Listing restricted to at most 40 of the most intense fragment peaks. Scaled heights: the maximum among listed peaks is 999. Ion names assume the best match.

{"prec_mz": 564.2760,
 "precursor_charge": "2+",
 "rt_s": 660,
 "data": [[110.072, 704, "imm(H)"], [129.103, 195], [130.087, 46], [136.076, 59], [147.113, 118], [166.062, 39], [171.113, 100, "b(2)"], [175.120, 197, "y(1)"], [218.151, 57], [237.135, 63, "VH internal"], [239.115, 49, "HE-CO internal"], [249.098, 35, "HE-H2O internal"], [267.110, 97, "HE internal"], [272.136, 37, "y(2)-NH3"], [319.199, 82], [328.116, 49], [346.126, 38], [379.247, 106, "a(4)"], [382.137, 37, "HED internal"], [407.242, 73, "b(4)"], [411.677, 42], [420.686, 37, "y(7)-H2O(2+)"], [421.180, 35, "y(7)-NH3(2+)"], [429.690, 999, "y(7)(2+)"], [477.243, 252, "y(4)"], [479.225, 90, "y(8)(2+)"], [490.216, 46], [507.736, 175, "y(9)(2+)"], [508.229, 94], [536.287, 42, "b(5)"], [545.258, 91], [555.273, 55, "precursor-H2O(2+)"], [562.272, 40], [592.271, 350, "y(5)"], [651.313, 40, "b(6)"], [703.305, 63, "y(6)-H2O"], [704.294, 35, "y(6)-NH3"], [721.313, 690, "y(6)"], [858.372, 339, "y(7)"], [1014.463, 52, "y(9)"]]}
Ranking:
- LGVHEDSTNR | 99%
Modified residues: none | Matched intensity: 83% | Cleavages seen: 7 of 9 | Neutral mass: 1126.537 Da | Stretches of unproven order: S7-N9

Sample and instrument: Digestion was done with trypsin. Fragmentation type: HCD.